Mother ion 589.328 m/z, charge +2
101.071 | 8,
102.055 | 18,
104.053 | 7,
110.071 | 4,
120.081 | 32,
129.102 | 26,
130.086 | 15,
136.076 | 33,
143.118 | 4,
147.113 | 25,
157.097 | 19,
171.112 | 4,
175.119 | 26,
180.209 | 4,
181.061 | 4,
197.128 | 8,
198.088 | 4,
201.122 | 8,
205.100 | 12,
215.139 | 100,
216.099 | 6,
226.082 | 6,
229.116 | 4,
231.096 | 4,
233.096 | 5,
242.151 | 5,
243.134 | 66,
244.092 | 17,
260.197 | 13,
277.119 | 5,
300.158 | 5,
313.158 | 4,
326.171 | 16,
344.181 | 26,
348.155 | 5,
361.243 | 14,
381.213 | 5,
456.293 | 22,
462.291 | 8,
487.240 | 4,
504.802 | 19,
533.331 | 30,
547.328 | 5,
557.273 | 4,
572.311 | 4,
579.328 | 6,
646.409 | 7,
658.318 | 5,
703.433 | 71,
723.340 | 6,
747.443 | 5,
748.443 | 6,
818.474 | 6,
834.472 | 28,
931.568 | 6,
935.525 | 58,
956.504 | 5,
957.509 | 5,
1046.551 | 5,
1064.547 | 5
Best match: LETMGIATTIK - firm, 99%
PTMs: none
Calculated monoisotopic mass: 1176.6424 Da
Neutral mass: 1176.641 Da
Order not fixed by the main ion series: none
Marked peaks: 215.139 = a2, 703.433 = y7, 243.134 = b2, 935.525 = y9, 533.331 = y5, 834.472 = y8, 344.181 = b3, 129.102 = y1-H2O, 147.113 = y1, 102.055 = imm. E, 326.171 = b3-H2O, 130.086 = y1-NH3, 361.243 = y3, 260.197 = y2, 205.100 = TM-CO internal, 462.291 = y4, 646.409 = y6, 104.053 = imm. M, 1064.547 = y10, 233.096 = TM internal, 242.151 = GIA internal, 1046.551 = y10-H2O, 143.118 = GI-CO internal, 171.112 = GI internal, 231.096 = ET internal

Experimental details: Proteolytic enzyme: trypsin. Instrument: Q Exactive HF, HCD.